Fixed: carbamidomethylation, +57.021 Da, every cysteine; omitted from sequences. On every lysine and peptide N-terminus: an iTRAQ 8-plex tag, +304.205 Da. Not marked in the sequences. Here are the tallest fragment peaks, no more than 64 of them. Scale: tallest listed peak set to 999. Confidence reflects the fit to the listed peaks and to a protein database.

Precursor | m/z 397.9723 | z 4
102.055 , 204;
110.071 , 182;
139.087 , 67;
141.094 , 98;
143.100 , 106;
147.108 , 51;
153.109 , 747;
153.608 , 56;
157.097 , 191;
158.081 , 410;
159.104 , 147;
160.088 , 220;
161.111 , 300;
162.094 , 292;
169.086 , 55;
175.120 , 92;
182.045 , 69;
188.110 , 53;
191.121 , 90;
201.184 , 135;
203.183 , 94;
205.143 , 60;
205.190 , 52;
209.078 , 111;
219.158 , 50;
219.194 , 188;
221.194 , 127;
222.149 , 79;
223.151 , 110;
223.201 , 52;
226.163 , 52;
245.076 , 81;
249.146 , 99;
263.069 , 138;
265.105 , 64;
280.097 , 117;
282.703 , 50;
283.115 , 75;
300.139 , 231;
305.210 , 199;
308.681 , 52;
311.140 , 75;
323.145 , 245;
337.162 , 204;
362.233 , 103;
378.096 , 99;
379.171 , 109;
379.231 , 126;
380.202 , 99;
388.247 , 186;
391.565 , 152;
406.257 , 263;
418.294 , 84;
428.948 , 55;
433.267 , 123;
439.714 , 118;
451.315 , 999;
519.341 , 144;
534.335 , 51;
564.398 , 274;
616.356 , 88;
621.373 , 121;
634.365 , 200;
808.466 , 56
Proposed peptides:
  TLDM[Oxidation]DELK (prob. 99%)
Monoisotopic mass: 1587.8639 Da; Mass error: -2.4 ppm; Neutral mass: 1587.860 Da
Identified fragments:
y1 451.315
y1^2+ 226.163
y2 564.398
y2^2+ 282.703
y4 808.466
b1 406.257
b2 519.341
b3 634.365
b3-H2O 616.356
internal-DM[Oxidation]D 378.096
imm(E) 102.055
whole tag 305.210

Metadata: The material is from Phaeodactylum tricornutum. Conditions of this sample: material: cells. Peptides were generated by digestion with trypsin. Spectra were acquired on LTQ Orbitrap Velos.